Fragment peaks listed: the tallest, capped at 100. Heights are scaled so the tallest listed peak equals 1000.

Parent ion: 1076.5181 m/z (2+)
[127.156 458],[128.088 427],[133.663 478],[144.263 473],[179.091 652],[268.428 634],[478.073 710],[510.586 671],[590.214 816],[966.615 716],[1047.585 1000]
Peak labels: y9 = 1047.585, b5 = 590.214
Proposed peptide: DDMDIATTEIFGPVQQIMK - 0.60

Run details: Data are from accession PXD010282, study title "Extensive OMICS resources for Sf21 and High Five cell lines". Organisms in this study: Spodoptera frugiperda and Trichoplusia ni. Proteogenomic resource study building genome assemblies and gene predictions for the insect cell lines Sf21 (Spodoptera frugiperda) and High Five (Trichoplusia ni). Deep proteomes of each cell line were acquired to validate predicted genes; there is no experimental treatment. Protease: trypsin. Processing: isotope clusters collapsed and converted to charge 1; other peaks left as measured.